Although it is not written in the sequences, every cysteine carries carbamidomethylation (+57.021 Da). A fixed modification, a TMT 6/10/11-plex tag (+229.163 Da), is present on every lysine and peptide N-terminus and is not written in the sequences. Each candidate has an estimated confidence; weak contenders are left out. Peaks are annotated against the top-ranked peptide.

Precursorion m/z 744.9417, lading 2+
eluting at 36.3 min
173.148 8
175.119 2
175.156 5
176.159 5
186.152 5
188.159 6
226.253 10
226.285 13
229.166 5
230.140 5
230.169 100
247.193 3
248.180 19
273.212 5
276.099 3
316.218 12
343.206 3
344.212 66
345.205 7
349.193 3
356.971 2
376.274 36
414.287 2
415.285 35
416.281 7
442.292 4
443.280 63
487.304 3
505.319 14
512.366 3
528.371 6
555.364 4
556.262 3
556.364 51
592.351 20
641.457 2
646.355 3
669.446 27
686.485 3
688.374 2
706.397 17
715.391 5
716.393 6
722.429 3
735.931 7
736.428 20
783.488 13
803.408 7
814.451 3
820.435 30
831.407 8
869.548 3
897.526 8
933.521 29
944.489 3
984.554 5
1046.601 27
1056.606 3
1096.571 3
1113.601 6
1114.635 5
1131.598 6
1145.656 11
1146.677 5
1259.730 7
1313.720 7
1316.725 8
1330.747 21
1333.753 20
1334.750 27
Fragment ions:
ion	m/z
y_1 +K	376.274
y_2 +E	505.319
y_3 +S	592.351
y_4 +N	706.397
y_5 +N	820.435
y_6 +L	933.521
y_7 +L	1046.601
y_8 +V	1145.656
b_1 +N	344.212
b_2 +V	443.280
b_3 +L	556.364
b_4 +L	669.446
b_5 +N	783.488
b_6 +N	897.526
b_7 +S	984.554
b_8 +E	1113.601
y_2-H2O	487.304
y_4-H2O	688.374
y_5-NH3	803.408
b_8-NH3	1096.571
a_1	316.218
a_2	415.285
a_3	528.371
precursor-H2O++	735.931
precursor-NH3++	736.428
tag ion	230.169
Interpretation: NVLLNNSEK (0.99)
PTMs: only the fixed ones
Formula: C59[13C]8H115N15[15N]2O20
Precursor error: -1.7 ppm
Matched intensity: 69%
Bond coverage: 8 of 8
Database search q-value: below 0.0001
Protein's organism: Homo sapiens
Measured neutral mass: 1487.869 Da

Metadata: Derived from Homo sapiens. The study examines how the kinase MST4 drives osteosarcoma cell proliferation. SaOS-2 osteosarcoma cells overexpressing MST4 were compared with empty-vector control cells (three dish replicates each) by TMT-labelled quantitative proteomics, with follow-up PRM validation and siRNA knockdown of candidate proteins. The protein sample was treated with trypsin for digestion. How were the spectra acquired? On Orbitrap Fusion, using HCD.